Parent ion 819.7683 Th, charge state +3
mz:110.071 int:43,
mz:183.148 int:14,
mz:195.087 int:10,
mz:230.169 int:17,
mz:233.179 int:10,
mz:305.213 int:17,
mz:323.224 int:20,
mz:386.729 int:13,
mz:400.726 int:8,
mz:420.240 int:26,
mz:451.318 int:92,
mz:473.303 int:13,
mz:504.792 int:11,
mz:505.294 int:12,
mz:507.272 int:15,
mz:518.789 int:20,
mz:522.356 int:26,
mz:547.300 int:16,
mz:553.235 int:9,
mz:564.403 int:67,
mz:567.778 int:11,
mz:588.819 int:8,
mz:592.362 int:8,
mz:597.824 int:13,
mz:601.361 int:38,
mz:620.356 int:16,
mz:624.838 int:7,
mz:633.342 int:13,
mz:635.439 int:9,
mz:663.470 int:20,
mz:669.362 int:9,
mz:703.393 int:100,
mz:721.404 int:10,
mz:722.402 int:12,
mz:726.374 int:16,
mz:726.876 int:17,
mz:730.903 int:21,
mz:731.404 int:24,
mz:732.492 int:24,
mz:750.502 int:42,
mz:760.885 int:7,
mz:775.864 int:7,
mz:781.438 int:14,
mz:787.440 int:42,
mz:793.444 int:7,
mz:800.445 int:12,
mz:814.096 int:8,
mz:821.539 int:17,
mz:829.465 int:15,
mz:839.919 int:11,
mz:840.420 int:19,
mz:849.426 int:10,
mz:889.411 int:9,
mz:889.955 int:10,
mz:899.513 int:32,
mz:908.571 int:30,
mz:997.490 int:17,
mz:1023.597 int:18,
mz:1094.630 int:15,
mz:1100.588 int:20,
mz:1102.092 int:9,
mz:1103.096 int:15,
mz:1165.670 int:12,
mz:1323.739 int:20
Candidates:
  (tmtpro)-DSLT(ph)PVHGTAADSASVLK(tmtpro) (fairly confident, 90%)
Modifications: a TMTpro tag on the N-terminus, phosphorylation on T4 and a TMTpro tag on K18; Calculated mass: 2456.2809 Da; Precursor mass error: +0.9 ppm; Intensity explained: 65%; Precursor neutral mass: 2456.283 Da; Order taken from the database: T4-V6, G8-T9
Assigned peaks: 451.32: y1, 564.40: y2, 663.47: y3, 750.50: y4, 821.54: y5, 908.57: y6, 1023.60: y7, 1094.63: y8, 1165.67: y9, 1323.74: y11, 730.90: y12 2+, 420.24: b1, 507.27: b2, 620.36: b3, 997.49: b6, 567.78: b7 2+, 732.49: y4-H2O, 703.39: b4-H3PO4, 800.45: b5-H3PO4, 899.51: b6-H3PO4, 518.79: b7-H3PO4 2+, 547.30: b8-H3PO4 2+, 597.82: b9-H3PO4 2+, 633.34: b10-H3PO4 2+, 726.37: b12-H3PO4 2+, 592.36: a3, 814.10: p-NH3 3+, 195.09: internal HG, 110.07: H immonium, 305.21: cleaved tag, 726.88: b12-H3PO4 2+ iso1, 731.40: y12 2+ iso1

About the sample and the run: Sample details: fraction: 1. Proteins were cut into peptides with trypsin. Fragmentation technique: HCD.